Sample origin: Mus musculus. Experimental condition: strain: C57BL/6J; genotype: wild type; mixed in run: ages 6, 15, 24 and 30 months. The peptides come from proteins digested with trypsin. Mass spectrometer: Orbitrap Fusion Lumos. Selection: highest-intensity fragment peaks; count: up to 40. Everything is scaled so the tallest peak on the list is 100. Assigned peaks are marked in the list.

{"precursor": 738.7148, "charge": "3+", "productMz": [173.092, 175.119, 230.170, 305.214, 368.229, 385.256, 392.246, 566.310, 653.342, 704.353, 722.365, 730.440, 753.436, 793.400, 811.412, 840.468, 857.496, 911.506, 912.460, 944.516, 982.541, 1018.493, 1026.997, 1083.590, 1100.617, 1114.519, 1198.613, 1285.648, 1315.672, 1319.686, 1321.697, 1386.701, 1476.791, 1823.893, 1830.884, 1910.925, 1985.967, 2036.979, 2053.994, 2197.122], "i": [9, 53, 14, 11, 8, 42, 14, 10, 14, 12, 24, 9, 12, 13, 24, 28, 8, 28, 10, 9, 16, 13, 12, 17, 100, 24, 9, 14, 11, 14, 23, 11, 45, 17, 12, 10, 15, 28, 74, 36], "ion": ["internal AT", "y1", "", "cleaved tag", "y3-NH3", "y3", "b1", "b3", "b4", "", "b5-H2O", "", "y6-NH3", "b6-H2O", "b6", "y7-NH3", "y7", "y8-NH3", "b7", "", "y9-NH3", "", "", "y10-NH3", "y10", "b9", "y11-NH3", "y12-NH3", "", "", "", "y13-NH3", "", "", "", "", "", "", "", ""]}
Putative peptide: (+304.21)-SSSSSATSDTAASTQRPLR
Match confidence: 99%
Close rivals: n/a
Formula: C82[13C]7H153N27[15N]2O36
Theoretical neutral mass: 2213.1209 Da
Precursor mass error: +0.8 ppm
Intensity explained: 58%
Bond coverage: 9 of 18
Source protein: RNA-binding protein 15 (Rbm15, Q0VBL3)
Order taken from the database: S5-A6, S8-D9, T10-A12, S13-R16, P17-L18